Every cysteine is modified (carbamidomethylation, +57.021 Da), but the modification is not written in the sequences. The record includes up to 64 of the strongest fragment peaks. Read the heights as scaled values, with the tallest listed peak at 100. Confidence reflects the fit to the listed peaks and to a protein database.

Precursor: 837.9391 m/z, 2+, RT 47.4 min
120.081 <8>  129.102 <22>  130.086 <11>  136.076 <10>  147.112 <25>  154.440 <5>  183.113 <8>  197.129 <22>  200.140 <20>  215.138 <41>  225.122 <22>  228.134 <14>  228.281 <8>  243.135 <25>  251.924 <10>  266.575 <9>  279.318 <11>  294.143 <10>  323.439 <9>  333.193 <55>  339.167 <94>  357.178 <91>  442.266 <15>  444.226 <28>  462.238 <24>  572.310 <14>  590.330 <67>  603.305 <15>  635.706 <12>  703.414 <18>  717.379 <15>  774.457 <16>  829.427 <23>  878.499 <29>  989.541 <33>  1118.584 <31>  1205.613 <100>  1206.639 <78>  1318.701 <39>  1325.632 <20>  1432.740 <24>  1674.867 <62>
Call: ELNLSESQAIKEWK
Match confidence: 0.99
Competing matches: none found
Elemental formula: C74H119N19O25; Precursor error: +0.7 ppm; Intensity explained: 78%; Cleavages seen: 11 of 13; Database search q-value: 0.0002; Source protein: Clathrin light chain (CLC1, Q5AMQ2); Protein positions: 99-112; Protein's organism: Candida albicans; Precursor neutral mass: 1673.864 Da
Marked peaks: y1-H2O at 129.102, y1-NH3 at 130.086, y1 at 147.112, int LN-CO at 200.140, a2 at 215.138, b2-H2O at 225.122, int LN at 228.134, b2 at 243.135, y2 at 333.193, b3-H2O at 339.167, b3 at 357.178, int AIKE at 442.266, y3-H2O at 444.226, y3 at 462.238, y4-H2O at 572.310, y4 at 590.330, y10 2+ at 603.305, y5 at 703.414, y6 at 774.457, p-NH3 2+ at 829.427, y8 at 989.541, y9 at 1118.584, y10 at 1205.613, y11 at 1318.701, y12 at 1432.740, p at 1674.867

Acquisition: The specimen is from Candida albicans. Conditions of this sample: strain: T0; genotype: wild type; material: cells; medium: YPD; time: exponential phase (OD 1.0-1.5). The peptides come from proteins digested with trypsin. Analysis was carried out on Q Exactive.